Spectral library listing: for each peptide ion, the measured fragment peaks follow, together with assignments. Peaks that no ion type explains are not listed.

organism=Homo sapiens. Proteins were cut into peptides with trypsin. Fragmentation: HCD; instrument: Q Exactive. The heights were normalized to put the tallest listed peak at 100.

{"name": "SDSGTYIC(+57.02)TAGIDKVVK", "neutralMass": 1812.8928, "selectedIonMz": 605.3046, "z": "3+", "ms2": [[129.1020, 70.3, "y1-H2O"], [130.0861, 19.3, "y1-NH3"], [133.0427, 21.1, "immonium C(cam)"], [136.0755, 63.1, "immonium Y"], [147.1125, 38.5, "y1"], [175.0711, 73.9, "a2"], [203.0660, 100.0, "b2"], [473.3434, 23.3, "y4"], [545.7997, 22.0, "y10²⁺"], [588.3679, 19.0, "y5"], [602.3412, 18.3, "y11²⁺"], [683.8735, 17.2, "y12²⁺"], [758.4752, 54.8, "y7"], [806.4193, 20.1, "y15²⁺"], [829.5129, 40.9, "y8"], [930.5589, 54.2, "y9"], [1090.5901, 89.8, "y10"], [1203.6740, 30.7, "y11"]]}
Assignment confidence: near certain, 99%

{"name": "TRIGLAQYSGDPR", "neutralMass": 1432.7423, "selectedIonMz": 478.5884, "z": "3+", "ms2": [[101.0712, 6.6, "immonium Q"], [136.0754, 28.9, "immonium Y"], [175.1187, 9.6, "y1"], [200.1027, 2.6, "int AQ"], [241.1291, 2.6, "b2-NH3"], [254.1606, 1.9, "y2-H2O"], [255.1447, 3.7, "y2-NH3"], [258.1560, 2.2, "b2"], [260.0874, 1.6, "int SGD"], [272.1710, 100.0, "y2"], [306.6942, 1.8, "b6²⁺"], [428.2610, 5.1, "b4"], [444.2193, 2.8, "y4"], [513.3494, 8.1, "a5"], [531.2510, 11.2, "y5"], [541.3444, 19.3, "b5"], [584.3867, 9.5, "a6"], [612.3813, 21.8, "b6"], [694.3135, 11.7, "y6"], [712.4437, 7.4, "a7"], [740.4393, 23.4, "b7"], [805.3467, 1.9, "y7-NH3"], [875.5084, 2.2, "a8"], [903.5020, 2.0, "b8"]]}
Assignment confidence: near certain, 99%